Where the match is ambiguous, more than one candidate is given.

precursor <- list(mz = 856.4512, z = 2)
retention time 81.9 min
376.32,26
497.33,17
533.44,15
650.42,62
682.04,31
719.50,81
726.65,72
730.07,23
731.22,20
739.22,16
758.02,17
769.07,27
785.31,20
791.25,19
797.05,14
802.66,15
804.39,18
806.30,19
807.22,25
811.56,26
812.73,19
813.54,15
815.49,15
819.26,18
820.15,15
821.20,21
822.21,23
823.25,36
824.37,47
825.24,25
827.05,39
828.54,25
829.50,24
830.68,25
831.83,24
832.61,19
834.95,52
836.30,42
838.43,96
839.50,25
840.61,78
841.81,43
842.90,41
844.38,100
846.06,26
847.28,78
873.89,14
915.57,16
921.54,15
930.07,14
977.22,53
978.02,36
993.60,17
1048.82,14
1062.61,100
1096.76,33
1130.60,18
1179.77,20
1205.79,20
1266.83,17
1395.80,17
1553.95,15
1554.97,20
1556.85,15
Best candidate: [TMT6plex]-SYK[Acetyl]PVFWSPSSR
Match probability: 0.95
Modifications: a TMT 6/10/11-plex tag on the N-terminus and acetylation on K3 | Calculated mass: 1710.8932 Da | Intensity explained: 22% | Cleavages seen: 5 of 11 | From protein: Isoleucine--tRNA ligase, mitochondrial (IARS2, Q9NSE4) | Protein positions: 239-250 | Precursor neutral mass: 1710.888 Da | Residues whose order the peaks leave open: Y2-K3, P4-F6, P9-R12
Interpreted peaks: y5 533.44, b3 650.42, y6 719.50, b5-H2O 828.54, precursor-H2O²⁺ 847.28, b6 993.60, y9 1062.61, b7 1179.77, b8 1266.83, y11 1395.80

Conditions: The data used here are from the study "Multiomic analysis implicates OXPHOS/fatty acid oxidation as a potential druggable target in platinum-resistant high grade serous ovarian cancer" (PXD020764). Sample species: Homo sapiens. Digestion: trypsin. The measurements used Orbitrap Fusion as the mass spectrometer and CID for fragmentation. Low-resolution MS/MS; allow 0.5 m/z on fragment masses.